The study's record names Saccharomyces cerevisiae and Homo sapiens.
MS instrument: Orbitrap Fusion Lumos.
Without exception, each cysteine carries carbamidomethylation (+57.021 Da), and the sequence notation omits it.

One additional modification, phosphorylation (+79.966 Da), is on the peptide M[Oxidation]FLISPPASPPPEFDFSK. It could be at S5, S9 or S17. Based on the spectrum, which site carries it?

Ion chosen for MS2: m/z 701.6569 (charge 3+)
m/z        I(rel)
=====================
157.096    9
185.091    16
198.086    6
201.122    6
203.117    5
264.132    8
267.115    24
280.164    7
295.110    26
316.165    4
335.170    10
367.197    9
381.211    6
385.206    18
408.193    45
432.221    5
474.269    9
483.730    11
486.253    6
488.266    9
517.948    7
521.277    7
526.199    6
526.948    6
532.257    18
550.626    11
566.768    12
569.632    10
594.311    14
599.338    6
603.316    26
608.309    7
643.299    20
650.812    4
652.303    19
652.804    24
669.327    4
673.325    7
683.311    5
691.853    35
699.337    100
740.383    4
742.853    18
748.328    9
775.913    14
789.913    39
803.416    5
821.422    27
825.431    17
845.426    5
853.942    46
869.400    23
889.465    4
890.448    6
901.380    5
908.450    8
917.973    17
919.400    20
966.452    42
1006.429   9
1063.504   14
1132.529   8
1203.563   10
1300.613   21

The site is S9: M[Oxidation]FLISPPAS[Phospho]PPPEFDFSK. The modification must be on S9, not on S5, to fit b5 at 608.309 and y13++ at 748.328. y5 at 643.299, y7 at 869.400 and y8 at 966.452 can be matched with the modification on S9, but not with it on S17.

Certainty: 99%
Identified fragments: y3 at 381.21, y5 at 643.30, y7 at 869.40, y8 at 966.45, y8++ at 483.73, y9 at 1063.50, y9++ at 532.26, y13++ at 748.33, b2 at 295.11, b3 at 408.19, b4 at 521.28, b5 at 608.31, y10-H3PO4 at 1132.53, y10-H3PO4++ at 566.77, y11-H3PO4 at 1203.56, y12-H3PO4 at 1300.61, y12-H3PO4++ at 650.81, y13-H3PO4++ at 699.34, y14-H3PO4++ at 742.85, a2 at 267.12, int SP-CO at 157.10, int SP at 185.09, int IS at 201.12